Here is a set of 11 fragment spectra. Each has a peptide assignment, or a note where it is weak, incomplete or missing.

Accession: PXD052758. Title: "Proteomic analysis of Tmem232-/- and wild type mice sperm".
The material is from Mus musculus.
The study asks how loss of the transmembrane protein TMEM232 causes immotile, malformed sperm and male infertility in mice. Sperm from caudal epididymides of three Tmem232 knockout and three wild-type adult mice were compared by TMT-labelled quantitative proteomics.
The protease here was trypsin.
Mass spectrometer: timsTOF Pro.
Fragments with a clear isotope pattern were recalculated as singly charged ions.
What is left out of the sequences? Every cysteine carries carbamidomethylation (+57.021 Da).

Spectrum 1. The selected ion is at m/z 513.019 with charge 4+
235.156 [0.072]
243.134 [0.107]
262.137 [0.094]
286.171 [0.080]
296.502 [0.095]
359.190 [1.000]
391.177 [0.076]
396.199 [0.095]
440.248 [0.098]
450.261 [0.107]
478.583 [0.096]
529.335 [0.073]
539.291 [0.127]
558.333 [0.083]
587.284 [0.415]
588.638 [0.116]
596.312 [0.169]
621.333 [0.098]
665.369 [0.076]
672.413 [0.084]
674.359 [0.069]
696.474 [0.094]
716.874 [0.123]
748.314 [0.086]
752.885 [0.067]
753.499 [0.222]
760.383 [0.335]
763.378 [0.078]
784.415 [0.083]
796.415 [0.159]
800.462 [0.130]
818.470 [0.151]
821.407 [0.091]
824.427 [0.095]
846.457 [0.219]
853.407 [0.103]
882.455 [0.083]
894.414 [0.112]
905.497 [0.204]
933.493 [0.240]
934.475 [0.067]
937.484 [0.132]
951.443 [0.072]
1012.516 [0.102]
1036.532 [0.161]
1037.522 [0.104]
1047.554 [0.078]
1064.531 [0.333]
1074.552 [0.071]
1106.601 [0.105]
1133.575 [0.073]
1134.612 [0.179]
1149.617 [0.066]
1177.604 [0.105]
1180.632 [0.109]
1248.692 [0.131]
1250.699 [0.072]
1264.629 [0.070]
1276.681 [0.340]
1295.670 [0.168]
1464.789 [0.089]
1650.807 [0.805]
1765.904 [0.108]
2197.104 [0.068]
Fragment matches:
262.137,y_2 +DK
359.190,y_3 +P
587.284,y_5 +PM
1295.670,y_12
716.874,y_13 2+ +H
760.383,y_14 2+ +S
1650.807,y_15 +M
882.455,y_16 2+ +L
588.638,y_16 3+
286.171,b_3 +SVV
951.443,y_9-H2O
Interpretation: SVVLMSHLGRPDGIPMPDK
Certainty: 0.90
Chemical formula: C89H149N25O26S2; Species: Mus musculus; Observed mass: 2048.047 Da

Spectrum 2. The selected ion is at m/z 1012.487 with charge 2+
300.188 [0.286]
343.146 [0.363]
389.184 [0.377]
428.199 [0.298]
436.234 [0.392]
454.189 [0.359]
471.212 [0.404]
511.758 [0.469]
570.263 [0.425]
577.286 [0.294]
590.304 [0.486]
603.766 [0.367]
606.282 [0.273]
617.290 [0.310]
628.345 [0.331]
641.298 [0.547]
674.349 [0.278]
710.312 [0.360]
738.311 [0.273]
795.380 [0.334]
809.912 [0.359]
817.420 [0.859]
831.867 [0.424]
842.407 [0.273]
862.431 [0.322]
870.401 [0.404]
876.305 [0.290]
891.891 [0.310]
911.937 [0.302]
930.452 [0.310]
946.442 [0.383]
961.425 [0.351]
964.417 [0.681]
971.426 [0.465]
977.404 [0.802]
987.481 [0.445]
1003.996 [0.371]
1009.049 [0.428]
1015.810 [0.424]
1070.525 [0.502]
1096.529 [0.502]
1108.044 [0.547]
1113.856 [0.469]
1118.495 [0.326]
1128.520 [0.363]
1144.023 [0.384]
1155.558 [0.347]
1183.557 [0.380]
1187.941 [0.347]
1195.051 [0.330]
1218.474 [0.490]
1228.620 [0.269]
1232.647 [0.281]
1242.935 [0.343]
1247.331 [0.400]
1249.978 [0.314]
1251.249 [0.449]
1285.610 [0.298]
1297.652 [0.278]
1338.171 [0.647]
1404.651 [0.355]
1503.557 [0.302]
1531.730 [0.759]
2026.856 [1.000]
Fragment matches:
570.263,y_4
641.298,y_5 +A
1096.529,y_9
1183.557,y_10 +S
471.212,b_4
1155.558,b_10
738.311,y_6-H2O
1232.647,y_11-CH4SO
946.442,y_16-H2O 2+
454.189,b_4-NH3
710.312,b_6-H2O
Interpretation: NLDQEQLSQVLDAM[+15.9949]FEK
Certainty: 0.90
Chemical formula: C86H138N22O32S; Species: Mus musculus; Observed mass: 2022.959 Da

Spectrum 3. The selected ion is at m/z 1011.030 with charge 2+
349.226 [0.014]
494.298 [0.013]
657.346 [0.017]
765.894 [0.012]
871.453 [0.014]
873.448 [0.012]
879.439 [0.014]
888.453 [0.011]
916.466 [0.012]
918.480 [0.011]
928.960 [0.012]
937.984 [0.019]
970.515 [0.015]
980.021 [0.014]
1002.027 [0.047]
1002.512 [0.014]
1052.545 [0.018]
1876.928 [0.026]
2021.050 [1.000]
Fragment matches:
494.298,y_4
657.346,b_7
871.453,b_9 +VD
970.515,b_10 +V
888.453,b_17 2+
937.984,b_18 2+ +V
879.439,b_17-H2O 2+
928.960,b_18-H2O 2+
1002.027,prec-H2O 2+
1002.512,prec-NH3 2+
2021.050,prec
Interpretation: VSGLGDKVDVGKDQEFTVK
Certainty: 0.90
Chemical formula: C88H145N23O31; Species: Mus musculus; Observed mass: 2020.045 Da

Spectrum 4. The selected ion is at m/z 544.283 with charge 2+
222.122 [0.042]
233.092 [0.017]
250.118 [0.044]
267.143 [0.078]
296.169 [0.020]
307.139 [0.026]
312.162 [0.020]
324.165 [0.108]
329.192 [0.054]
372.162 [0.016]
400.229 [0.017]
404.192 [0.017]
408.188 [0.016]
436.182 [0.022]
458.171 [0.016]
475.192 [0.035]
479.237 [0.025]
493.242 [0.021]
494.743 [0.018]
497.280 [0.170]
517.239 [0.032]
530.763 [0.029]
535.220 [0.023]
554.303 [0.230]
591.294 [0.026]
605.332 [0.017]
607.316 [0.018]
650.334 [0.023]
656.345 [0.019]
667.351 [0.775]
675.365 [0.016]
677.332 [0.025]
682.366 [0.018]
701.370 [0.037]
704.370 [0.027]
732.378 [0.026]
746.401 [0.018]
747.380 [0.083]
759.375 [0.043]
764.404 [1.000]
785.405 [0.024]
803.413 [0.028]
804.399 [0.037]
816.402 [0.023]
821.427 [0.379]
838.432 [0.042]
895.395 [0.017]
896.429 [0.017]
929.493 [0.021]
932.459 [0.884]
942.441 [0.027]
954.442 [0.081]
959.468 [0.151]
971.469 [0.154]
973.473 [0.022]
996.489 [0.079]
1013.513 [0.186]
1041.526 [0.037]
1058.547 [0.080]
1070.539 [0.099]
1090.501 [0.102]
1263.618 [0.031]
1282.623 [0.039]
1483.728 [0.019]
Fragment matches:
329.192,y_3 +GPR
497.280,y_5 +AP
554.303,y_6 +G
682.366,y_7 +Q
591.294,b_7
759.375,b_9 +AP
816.402,b_10 +G
312.162,y_3-NH3
1013.513,y_11-NH3
517.239,b_6-NH3
896.429,b_11-NH3
Interpretation: GPPGPQGAPGPR
Certainty: 0.80
Also possible: GPPGPQGPAGPR, 0.10
Observed mass: 1086.551 Da

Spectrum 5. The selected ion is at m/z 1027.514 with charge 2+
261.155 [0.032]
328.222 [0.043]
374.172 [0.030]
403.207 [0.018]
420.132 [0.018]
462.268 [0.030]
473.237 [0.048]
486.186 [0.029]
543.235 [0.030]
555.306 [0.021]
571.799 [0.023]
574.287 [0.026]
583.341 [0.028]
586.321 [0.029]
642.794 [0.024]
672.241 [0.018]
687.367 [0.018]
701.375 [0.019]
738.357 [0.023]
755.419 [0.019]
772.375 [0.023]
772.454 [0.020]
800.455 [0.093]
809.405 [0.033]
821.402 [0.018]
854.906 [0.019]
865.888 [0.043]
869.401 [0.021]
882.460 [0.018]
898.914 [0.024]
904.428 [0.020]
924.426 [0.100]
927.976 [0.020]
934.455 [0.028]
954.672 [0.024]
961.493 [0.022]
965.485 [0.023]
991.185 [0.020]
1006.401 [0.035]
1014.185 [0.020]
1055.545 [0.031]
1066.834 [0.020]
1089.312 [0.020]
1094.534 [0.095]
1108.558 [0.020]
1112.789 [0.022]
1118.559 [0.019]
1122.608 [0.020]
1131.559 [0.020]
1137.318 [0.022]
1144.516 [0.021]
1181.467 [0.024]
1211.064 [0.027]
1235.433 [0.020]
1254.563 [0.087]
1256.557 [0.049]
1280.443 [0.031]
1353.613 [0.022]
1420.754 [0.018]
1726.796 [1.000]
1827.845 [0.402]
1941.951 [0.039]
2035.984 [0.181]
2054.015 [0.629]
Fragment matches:
738.357,y_6
809.405,y_7 +A
924.426,y_8 +D
1094.534,y_10 +GL
1254.563,y_11 +C
1353.613,y_12 +V
1726.796,y_15 +PEF
1827.845,y_16 +T
328.222,b_3 +LIT
701.375,b_6 +PEF
800.455,b_7 +V
854.906,y_15-H2O 2+
772.454,a_7
2054.015,prec
374.172,PEF internal
473.237,PEFV internal
Interpretation: LITPEFVCGLDASDEFLK
Certainty: 0.90
Chemical formula: C93H144N20O30S; Species: Mus musculus; Observed mass: 2053.013 Da

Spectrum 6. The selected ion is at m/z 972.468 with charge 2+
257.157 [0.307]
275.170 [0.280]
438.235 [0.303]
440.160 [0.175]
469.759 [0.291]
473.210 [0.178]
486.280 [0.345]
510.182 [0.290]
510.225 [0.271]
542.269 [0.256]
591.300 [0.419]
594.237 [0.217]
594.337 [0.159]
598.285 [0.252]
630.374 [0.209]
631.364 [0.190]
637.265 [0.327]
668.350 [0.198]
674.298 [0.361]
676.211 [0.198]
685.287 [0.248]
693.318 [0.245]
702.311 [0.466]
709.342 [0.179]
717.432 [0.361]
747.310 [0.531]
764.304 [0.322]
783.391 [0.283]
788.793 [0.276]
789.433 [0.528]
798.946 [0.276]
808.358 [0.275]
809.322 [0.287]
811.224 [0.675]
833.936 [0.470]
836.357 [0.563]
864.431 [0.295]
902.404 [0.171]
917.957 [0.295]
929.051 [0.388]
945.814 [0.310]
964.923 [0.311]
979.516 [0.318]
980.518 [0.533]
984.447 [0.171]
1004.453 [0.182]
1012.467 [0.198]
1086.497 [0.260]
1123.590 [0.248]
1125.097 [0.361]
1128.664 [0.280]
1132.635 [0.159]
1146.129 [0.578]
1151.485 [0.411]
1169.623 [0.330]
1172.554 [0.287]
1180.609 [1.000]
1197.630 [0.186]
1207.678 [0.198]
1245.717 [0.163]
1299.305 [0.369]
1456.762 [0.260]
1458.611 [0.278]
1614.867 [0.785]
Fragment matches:
275.170,y_2 +QK
630.374,y_5 +ELI
979.516,y_7 +WY
637.265,b_5
836.357,b_7 +QA
1151.485,b_9 +EW
747.310,b_6-H2O
808.358,a_7
Interpretation: TLDCFQAEWYELIQK
Certainty: 0.90
Chemical formula: C89H130N20O27S; Species: Mus musculus; Observed mass: 1942.921 Da

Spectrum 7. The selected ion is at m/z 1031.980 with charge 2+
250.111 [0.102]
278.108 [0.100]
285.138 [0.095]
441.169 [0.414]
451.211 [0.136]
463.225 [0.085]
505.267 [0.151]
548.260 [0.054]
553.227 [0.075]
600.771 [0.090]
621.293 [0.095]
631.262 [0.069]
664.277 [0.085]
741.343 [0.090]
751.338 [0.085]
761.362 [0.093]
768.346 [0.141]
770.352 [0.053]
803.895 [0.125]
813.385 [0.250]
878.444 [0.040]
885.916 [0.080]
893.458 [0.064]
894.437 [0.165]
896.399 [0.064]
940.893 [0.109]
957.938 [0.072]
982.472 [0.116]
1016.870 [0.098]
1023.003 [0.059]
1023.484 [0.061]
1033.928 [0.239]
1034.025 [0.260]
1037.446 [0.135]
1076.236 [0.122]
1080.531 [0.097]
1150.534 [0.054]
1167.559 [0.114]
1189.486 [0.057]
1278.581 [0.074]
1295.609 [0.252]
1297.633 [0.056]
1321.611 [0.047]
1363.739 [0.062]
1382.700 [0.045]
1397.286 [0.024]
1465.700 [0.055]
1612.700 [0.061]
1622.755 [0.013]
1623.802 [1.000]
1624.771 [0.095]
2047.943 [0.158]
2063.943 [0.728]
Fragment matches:
505.267,y_4
1080.531,y_9
1167.559,y_10 +S
1295.609,y_11 +Q
1622.755,y_14 +PMV
278.108,b_2 +NY
441.169,b_3 +Y
768.346,b_6 +PMV
896.399,b_7 +Q
1150.534,y_10-NH3
1278.581,y_11-NH3
1037.446,b_9-NH3
250.111,a_2
1023.484,prec-NH3 2+
Interpretation: NYYPMVQSAFIEDDKSR
Certainty: 0.90
Chemical formula: C91H135N23O30S; Species: Mus musculus; Observed mass: 2061.945 Da

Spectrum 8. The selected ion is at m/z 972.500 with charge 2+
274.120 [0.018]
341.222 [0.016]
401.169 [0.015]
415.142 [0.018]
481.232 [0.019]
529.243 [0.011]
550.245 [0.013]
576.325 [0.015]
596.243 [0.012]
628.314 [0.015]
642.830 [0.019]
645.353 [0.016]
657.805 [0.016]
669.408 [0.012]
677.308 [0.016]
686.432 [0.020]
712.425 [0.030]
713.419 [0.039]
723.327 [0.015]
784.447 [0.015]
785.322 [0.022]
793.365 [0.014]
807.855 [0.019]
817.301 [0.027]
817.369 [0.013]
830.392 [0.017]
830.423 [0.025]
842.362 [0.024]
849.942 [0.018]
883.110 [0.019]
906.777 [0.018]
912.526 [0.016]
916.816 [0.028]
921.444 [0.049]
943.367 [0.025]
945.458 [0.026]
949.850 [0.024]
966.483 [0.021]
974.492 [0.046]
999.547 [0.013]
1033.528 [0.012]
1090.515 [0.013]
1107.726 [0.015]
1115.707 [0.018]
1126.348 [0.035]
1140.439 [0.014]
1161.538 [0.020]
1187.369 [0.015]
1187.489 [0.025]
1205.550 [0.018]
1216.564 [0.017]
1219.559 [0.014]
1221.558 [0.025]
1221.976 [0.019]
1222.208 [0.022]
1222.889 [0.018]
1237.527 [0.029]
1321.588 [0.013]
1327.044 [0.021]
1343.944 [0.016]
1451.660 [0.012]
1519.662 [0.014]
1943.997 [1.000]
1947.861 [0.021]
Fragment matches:
645.353,y_5
830.423,y_7 +GQ
945.458,y_8 +D
1161.538,y_10 +ES
712.425,b_6
999.547,b_9 +AES
657.805,y_12-NH3 2+
1943.997,prec
Interpretation: LKELEVAESDGQVELER
Certainty: 0.90
Chemical formula: C82H138N22O32; Species: Mus musculus; Observed mass: 1942.985 Da

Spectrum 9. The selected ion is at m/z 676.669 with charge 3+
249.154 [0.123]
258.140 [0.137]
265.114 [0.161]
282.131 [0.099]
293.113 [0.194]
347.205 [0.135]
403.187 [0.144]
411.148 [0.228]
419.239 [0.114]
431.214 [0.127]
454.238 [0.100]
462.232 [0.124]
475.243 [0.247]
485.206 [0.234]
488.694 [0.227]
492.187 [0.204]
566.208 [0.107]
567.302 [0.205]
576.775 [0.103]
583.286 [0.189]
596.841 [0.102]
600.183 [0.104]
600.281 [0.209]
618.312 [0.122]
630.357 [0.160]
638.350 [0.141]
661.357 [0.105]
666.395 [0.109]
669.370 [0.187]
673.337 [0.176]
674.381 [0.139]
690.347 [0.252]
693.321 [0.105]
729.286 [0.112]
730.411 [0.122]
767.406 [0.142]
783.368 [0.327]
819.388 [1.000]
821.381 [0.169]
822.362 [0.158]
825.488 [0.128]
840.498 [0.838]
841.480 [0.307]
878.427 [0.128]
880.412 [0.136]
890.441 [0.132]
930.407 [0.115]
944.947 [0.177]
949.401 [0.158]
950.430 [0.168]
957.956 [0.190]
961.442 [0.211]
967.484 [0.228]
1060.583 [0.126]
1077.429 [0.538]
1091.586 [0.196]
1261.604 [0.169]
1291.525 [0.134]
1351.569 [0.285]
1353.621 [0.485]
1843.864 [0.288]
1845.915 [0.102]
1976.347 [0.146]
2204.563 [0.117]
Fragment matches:
347.205,y_3 +TAR
462.232,y_4 +D
690.347,y_6 +DL
819.388,y_7 +E
1261.604,y_11
1843.864,y_17
957.956,y_18 2+ +A
767.406,b_8
967.484,b_10 +AE
930.407,y_8-H2O
475.243,b_10-H2O 2+
Interpretation: LASLSSHAAELEEDLDTAR
Certainty: 0.90
Chemical formula: C84H138N24O34; Species: Mus musculus; Observed mass: 2026.985 Da

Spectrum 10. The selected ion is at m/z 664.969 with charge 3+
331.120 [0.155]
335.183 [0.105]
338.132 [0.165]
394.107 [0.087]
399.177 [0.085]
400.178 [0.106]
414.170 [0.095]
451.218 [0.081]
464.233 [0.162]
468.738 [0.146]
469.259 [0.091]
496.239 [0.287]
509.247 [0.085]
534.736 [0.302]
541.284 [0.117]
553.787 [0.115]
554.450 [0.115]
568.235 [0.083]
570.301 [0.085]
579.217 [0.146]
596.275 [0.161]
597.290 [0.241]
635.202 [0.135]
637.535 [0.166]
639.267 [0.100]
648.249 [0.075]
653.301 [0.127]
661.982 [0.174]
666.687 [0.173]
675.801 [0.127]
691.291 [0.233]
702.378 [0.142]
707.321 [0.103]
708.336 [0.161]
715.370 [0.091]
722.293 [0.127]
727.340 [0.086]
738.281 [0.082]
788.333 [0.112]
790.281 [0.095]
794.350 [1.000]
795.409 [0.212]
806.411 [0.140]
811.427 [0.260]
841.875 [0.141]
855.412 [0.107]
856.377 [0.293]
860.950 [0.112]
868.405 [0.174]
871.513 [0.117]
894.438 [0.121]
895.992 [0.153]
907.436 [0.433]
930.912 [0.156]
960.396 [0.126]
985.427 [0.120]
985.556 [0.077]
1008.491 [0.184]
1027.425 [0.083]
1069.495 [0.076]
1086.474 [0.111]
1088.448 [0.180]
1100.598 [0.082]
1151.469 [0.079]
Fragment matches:
464.233,y_3 +MWK
707.321,y_5 +DQ
794.350,y_6 +S
907.436,y_7 +L
1008.491,y_8 +T
856.377,b_7
985.427,b_8 +E
1086.474,b_9 +T
534.736,b_9-H2O 2+
Interpretation: EEAEHLFETLSDQMWK
Certainty: 0.90
Chemical formula: C88H129N21O30S; Species: Mus musculus; Observed mass: 1991.885 Da

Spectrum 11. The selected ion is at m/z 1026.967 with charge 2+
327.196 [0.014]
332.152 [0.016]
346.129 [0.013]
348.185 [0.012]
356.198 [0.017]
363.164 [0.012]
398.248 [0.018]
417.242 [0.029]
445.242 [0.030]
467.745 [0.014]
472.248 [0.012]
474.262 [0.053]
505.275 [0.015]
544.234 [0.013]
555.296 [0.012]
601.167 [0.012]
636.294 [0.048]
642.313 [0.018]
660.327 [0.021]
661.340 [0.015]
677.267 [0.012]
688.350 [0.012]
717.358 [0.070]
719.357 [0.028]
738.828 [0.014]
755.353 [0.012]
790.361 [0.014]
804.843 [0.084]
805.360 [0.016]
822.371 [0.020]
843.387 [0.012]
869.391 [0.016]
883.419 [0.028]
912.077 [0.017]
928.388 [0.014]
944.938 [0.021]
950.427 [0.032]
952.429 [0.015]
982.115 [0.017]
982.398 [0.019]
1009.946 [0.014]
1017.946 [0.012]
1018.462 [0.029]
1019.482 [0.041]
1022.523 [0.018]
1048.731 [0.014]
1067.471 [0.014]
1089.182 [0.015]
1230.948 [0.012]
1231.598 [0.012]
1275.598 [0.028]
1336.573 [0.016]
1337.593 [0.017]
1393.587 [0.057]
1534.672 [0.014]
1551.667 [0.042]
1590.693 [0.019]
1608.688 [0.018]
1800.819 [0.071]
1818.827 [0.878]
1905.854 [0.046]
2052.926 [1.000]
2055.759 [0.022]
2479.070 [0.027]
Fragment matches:
636.294,y_5
822.371,y_6 +W
950.427,y_8 +AG
1336.573,y_12
1393.587,y_13 +G
1551.667,y_15 +GT
1608.688,y_16 +G
804.843,y_16 2+
1818.827,y_18 +PI
1905.854,y_19 +S
445.242,b_4
660.327,b_7 +GGT
717.358,b_8 +G
805.360,y_6-NH3
738.828,y_14-H2O 2+
1590.693,y_16-H2O
1800.819,y_18-H2O
642.313,b_7-H2O
883.419,b_10-H2O
1017.946,prec-H2O 2+
1018.462,prec-NH3 2+
2052.926,prec
Interpretation: FSPIGGTGPSSDAGWGCMLR
Certainty: 0.90
Chemical formula: C88H133N25O28S2; Observed mass: 2051.919 Da